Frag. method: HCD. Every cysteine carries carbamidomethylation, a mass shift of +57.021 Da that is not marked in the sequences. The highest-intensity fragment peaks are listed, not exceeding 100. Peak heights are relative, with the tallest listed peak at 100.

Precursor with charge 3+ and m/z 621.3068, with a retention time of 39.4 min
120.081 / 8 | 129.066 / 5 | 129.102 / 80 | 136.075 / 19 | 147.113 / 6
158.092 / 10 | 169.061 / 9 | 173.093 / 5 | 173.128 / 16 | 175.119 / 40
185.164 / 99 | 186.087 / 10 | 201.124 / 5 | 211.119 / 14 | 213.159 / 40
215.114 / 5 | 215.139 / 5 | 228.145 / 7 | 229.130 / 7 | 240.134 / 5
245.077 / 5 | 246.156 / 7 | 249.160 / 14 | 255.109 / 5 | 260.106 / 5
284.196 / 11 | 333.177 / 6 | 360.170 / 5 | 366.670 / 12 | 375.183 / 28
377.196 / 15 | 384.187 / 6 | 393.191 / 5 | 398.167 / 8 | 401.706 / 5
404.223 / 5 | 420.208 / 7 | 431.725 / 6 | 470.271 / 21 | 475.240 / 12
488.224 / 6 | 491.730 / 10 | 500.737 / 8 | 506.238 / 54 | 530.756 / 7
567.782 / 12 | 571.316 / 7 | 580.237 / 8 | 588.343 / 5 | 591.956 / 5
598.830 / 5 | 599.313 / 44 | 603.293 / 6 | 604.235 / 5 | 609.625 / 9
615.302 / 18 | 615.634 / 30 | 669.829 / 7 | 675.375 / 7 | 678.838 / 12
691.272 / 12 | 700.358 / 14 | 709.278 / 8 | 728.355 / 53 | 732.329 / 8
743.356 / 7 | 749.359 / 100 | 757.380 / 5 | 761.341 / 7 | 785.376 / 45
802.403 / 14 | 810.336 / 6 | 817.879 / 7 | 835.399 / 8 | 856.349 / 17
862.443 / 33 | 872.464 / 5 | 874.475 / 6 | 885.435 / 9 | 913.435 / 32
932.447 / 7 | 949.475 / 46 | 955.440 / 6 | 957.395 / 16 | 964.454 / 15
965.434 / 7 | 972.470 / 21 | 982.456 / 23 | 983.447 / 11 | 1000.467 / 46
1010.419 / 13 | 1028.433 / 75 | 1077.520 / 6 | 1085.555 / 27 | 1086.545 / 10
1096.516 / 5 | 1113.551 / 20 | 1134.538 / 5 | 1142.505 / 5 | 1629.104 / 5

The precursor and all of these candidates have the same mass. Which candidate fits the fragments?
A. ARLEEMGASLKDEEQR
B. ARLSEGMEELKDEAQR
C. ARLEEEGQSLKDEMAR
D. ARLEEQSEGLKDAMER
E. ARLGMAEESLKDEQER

C

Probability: 99%
Peaks accounted for: 175.119 y1; 246.156 y2; 377.196 y3; 506.238 y4; 749.359 y6; 375.183 y6++; 862.443 y7; 431.725 y7++; 949.475 y8; 475.240 y8++; 567.782 y10++; 761.341 y13++; 817.879 y14++; 228.145 b2; 470.271 b4; 599.313 b5; 728.355 b6; 785.376 b7; 393.191 b7++; 913.435 b8; 1000.467 b9; 500.737 b9++; 1113.551 b10; 678.838 b12++; 743.356 b13++; 158.092 y1-NH3; 229.130 y2-NH3; 360.170 y3-NH3; 488.224 y4-H2O; 604.235 y5-NH3; 732.329 y6-NH3; 366.670 y6-NH3++; 932.447 y8-NH3; 530.756 y9-NH3++; 211.119 b2-NH3; 384.187 b7-H2O++; 982.456 b9-H2O; 983.447 b9-NH3; 491.730 b9-H2O++; 1096.516 b10-NH3; 669.829 b12-H2O++; 835.399 b15-H2O++; 571.316 a5; 700.358 a6; 757.380 a7; 885.435 a8; 972.470 a9; 1085.555 a10; 615.302 precursor-H2O+++; 615.634 precursor-NH3+++; 173.128 internal SL-CO; 186.087 internal GQ; 201.124 internal SL; 245.077 internal DE